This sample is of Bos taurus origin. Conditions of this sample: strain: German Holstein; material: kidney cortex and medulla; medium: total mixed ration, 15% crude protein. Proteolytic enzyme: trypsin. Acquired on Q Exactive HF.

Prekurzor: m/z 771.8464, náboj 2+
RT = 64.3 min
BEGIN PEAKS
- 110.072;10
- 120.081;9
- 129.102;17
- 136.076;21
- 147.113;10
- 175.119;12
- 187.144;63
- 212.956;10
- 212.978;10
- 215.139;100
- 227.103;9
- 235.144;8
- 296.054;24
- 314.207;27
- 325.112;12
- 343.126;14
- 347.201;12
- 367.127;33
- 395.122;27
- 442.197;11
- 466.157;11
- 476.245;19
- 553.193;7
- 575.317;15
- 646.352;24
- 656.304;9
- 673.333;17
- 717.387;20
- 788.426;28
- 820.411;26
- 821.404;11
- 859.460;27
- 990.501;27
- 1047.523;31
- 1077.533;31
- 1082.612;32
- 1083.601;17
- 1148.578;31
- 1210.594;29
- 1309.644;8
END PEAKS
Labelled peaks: [(175.119, "y(1) +R"), (347.201, "y(3) +TA"), (476.245, "y(4) +E"), (575.317, "y(5) +V"), (646.352, "y(6) +A"), (717.387, "y(7) +A"), (788.426, "y(8) +A"), (859.460, "y(9) +A"), (990.501, "y(10) +M"), (1077.533, "y(11) +S"), (1148.578, "y(12) +A"), (296.054, "b(3) +C(+47.98)SG"), (395.122, "b(4) +V"), (466.157, "b(5) +A"), (553.193, "b(6) +S"), (367.127, "a(4)")]
Ranked matches:
1) C(+47.98)SGVASMAAAAVETAR (0.85)
2) anything else (0.15)
Modified residues: trioxidation on C1
Precursor mass error: -2.0 ppm
Bonds covered: 12 of 15
From protein: Nicotinate-nucleotide pyrophosphorylase [carboxylating] (QPRT, Q3T063)
Protein positions: 111-126
Neutral mass: 1541.678 Da
Stretches of unproven order: C1-G3, T14-A15